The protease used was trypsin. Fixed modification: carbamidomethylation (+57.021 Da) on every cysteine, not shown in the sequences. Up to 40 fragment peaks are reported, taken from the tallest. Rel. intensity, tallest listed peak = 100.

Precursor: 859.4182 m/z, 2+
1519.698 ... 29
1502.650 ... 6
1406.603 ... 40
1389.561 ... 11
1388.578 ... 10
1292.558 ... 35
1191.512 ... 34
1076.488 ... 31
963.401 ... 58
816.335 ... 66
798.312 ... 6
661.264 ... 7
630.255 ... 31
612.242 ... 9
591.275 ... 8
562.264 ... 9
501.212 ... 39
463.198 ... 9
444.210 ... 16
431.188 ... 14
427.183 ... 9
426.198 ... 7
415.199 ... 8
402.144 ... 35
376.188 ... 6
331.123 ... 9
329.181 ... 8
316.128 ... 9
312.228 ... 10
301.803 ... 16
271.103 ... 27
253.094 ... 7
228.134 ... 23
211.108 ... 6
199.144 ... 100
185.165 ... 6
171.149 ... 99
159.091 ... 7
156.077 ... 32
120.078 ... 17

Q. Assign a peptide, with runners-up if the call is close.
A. VVLNTDLFWEVMDH (99%)

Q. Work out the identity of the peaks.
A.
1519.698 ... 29 y12
1502.650 ... 6 y12-NH3
1406.603 ... 40 y11
1389.561 ... 11 unknown
1388.578 ... 10 unknown
1292.558 ... 35 y10
1191.512 ... 34 y9
1076.488 ... 31 y8
963.401 ... 58 y7
816.335 ... 66 y6
798.312 ... 6 unknown
661.264 ... 7 unknown
630.255 ... 31 y5
612.242 ... 9 y5-H2O
591.275 ... 8 unknown
562.264 ... 9 DLFW internal
501.212 ... 39 y4
463.198 ... 9 FWE internal
444.210 ... 16 LNTD internal
431.188 ... 14 unknown
427.183 ... 9 unknown
426.198 ... 7 unknown
415.199 ... 8 WEV internal
402.144 ... 35 y3
376.188 ... 6 DLF internal
331.123 ... 9 NTD internal
329.181 ... 8 LNT internal
316.128 ... 9 WE internal
312.228 ... 10 b3
301.803 ... 16 unknown
271.103 ... 27 y2
253.094 ... 7 y2-H2O
228.134 ... 23 LN internal
211.108 ... 6 unknown
199.144 ... 100 b2
185.165 ... 6 unknown
171.149 ... 99 a2
159.091 ... 7 immonium W
156.077 ... 32 y1
120.078 ... 17 unknown

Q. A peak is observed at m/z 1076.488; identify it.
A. m/z 1076.488 = y8; the last 8 residues (LFWEVMDH), charge 1+.

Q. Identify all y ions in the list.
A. y1, y2, y3, y4, y5, y6, y7, y8, y9, y10, y11 and y12.